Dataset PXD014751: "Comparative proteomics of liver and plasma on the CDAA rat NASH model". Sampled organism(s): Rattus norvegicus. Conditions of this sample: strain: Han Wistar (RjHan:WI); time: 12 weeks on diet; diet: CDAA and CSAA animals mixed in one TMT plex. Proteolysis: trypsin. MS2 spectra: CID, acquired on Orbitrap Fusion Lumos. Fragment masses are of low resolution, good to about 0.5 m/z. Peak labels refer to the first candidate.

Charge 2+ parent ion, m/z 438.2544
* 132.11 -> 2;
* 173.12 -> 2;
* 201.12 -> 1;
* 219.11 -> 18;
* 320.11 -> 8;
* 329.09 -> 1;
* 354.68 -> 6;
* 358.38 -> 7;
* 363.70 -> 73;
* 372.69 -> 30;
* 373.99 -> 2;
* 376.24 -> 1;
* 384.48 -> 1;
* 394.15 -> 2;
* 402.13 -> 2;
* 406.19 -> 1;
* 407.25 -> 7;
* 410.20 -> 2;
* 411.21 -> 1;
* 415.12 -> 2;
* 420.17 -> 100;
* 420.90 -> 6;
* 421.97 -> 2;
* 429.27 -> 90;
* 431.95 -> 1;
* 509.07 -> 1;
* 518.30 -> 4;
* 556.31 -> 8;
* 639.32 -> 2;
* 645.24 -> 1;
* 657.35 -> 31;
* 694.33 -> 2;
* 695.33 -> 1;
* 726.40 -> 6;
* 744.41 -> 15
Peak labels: 132.11 y(1)+ +L, 219.11 y(2)+ +S, 320.11 y(3)+ +T, 518.30 y(5)+ +PT, 358.38 b(2)+ +(+229.16)-GA, 556.31 b(4)+ +PT, 657.35 b(5)+ +T, 744.41 b(6)+ +S, 639.32 b(5)-H2O+, 726.40 b(6)-H2O+, 429.27 p-H2O++
Interpretation: (+229.16)-GAPTTSL
Probability correct: 0.99
Modified residues: a TMT 6/10/11-plex tag on the N-terminus
Elemental formula: C35[13C]4H67N8[15N]O13
Monoisotopic mass: 874.4963 Da
Bonds covered: 4 of 6
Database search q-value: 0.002
From protein: Alpha-aminoadipic semialdehyde dehydrogenase (Aldh7a1, Q64057)
Peptide ends: one end was not made by the enzyme